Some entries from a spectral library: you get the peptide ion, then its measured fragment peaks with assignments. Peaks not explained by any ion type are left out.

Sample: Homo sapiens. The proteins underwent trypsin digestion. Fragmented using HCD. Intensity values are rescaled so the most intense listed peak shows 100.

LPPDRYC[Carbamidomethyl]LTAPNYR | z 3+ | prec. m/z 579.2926
(136.076,7) <Y immonium>
(175.119,2) <y1>
(183.149,12) <a2>
(211.144,5) <b2>
(275.143,3) <y4^2>
(451.714,2) <b7^2>
(452.221,1) <y3>
(532.251,2) <y4-17>
(541.596,25) <y13^3>
(549.278,9) <y4>
(620.315,4) <y5>
(657.325,7) <y10^2>
(714.839,2) <y11^2>
(721.363,5) <y6>
(754.359,2) <y12-18^2>
(754.857,3) <y12-17^2>
(763.364,100) <y12^2>
(803.381,1) <y13-17^2>
(811.892,13) <y13^2>
(834.446,1) <y7>
(902.426,2) <b7>
(977.450,2) <y8-17>
(1157.540,1) <y9>
Chance of being right: 99%